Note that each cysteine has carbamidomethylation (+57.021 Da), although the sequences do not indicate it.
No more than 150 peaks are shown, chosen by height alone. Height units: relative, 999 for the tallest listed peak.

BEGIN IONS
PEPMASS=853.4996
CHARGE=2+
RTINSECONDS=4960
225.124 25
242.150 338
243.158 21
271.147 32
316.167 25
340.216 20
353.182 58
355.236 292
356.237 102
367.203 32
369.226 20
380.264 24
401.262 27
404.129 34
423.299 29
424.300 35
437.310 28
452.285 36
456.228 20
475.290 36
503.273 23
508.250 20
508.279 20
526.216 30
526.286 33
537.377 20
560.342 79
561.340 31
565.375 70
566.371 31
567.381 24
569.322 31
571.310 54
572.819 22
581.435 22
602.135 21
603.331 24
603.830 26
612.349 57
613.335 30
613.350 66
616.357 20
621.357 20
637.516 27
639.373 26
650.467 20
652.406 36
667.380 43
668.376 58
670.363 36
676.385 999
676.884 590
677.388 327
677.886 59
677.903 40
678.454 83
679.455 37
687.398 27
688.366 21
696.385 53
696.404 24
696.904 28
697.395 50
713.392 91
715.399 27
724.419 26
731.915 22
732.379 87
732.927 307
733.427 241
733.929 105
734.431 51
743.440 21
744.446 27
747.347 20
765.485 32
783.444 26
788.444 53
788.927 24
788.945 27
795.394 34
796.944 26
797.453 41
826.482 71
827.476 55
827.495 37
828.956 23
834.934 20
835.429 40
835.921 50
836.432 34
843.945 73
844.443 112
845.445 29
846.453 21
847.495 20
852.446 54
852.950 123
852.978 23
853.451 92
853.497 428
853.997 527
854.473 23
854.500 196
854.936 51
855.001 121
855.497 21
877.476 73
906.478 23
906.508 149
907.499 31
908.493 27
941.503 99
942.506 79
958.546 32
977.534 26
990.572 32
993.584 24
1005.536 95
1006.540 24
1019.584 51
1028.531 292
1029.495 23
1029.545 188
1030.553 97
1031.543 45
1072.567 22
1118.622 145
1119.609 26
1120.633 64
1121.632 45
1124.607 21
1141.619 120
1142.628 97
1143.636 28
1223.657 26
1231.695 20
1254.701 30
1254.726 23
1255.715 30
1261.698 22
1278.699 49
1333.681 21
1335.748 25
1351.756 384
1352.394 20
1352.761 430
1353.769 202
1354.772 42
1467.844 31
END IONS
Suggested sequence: IQIPLLSDLTHQISK
How sure: 0.99
Modifications: none; Elemental formula: C77H132N20O23; Calculated monoisotopic mass: 1704.9774 Da; Mass error: +4.2 ppm; Matched intensity: 66%; Cleavages seen: 11 of 14; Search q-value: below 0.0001; Observed mass: 1704.985 Da
Ion assignments: b2-NH3 at 225.124 | b2 at 242.150 | b3 at 355.236 | b3 isotope at 356.237 | IPLL internal at 437.310 | b4 at 452.285 | y4 at 475.290 | PLLSD internal at 526.286 | a5 at 537.377 | b5 at 565.375 | y10 2+ at 571.310 | y5 at 612.349 | b11 2+ at 616.357 | PLLSDL internal at 639.373 | y12-H2O 2+ at 667.380 | y12 2+ at 676.385 | y12 2+ isotope at 676.884 | y12 2+ 2nd isotope at 677.388 | y12 2+ 3rd isotope at 677.886 | b6 at 678.454 | b6 isotope at 679.455 | y6 at 713.392 | y13-NH3 2+ at 724.419 | y13 2+ at 732.927 | y13 2+ isotope at 733.427 | y13 2+ 2nd isotope at 733.929 | y13 2+ 3rd isotope at 734.431 | b7 at 765.485 | y14-NH3 2+ at 788.444 | y14-NH3 2+ isotope at 788.945 | y14 2+ at 796.944 | y14 2+ isotope at 797.453 | y7 at 826.482 | p 2+ at 853.497 | p 2+ isotope at 853.997 | p 2+ 2nd isotope at 854.500 | p 2+ 3rd isotope at 855.001 | y8 at 941.503 | y8 isotope at 942.506 | b9 at 993.584 | y9 at 1028.531 | y10-NH3 at 1124.607 | y10 at 1141.619 | y10 isotope at 1142.628 | y10 2nd isotope at 1143.636 | b11 at 1231.695 | y11 at 1254.701 | y11 isotope at 1255.715 | y12 at 1351.756 | y12 isotope at 1352.761 | y12 2nd isotope at 1353.769 | y12 3rd isotope at 1354.772

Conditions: Species of origin: Adineta vaga. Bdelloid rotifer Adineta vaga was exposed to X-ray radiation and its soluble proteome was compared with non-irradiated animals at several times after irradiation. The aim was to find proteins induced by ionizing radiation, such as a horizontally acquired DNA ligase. Sample details: material: whole animal soluble protein extract. For digestion, trypsin was used. Mass spectrometer: timsTOF Pro.